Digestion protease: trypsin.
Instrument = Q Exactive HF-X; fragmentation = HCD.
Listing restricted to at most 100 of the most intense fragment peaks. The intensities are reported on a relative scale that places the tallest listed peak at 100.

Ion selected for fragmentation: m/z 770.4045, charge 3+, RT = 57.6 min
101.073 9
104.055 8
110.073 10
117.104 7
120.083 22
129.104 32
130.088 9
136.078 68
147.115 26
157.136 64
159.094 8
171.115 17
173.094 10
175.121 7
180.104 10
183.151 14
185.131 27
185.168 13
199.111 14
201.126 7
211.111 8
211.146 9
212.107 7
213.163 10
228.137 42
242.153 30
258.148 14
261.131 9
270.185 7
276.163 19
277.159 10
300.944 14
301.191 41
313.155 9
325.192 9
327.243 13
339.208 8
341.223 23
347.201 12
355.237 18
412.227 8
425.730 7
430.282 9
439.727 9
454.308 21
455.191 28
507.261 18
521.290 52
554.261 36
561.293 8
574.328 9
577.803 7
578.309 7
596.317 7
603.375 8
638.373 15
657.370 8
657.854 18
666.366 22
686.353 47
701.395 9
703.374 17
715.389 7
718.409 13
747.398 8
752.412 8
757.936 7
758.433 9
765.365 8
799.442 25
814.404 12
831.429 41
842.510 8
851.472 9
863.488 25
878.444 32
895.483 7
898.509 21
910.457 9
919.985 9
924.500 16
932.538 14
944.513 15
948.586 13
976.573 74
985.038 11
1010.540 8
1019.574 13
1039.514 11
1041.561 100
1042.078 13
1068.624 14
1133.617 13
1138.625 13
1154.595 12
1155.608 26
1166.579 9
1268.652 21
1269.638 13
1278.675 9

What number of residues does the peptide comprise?
Residues: 19.

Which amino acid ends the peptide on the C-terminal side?
Lysine (K)

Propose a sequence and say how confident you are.
#1 MWHVPNLYLNPLQEQVAEK, probability 0.99

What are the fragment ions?
101.073 = immonium Q | 104.055 = immonium M | 110.073 = immonium H | 129.104 = y1-H2O | 130.088 = y1-NH3 | 136.078 = immonium Y | 147.115 = y1 | 159.094 = immonium W | 258.148 = y2-H2O | 276.163 = y2 | 325.192 = internal PNL | 339.208 = internal PLQ | 347.201 = y3 | 439.727 = b7++ | 455.191 = b3 | 521.290 = y9++ | 554.261 = b4 | 574.328 = y5 | 577.803 = b9++ | 578.309 = y10++ | 686.353 = y6-NH3 | 703.374 = y6 | 715.389 = internal PNLYLN | 765.365 = b6 | 814.404 = y7-NH3 | 831.429 = y7 | 878.444 = b7 | 944.513 = y8 | 1041.561 = y9 | 1154.595 = b9 | 1155.608 = y10 | 1268.652 = b10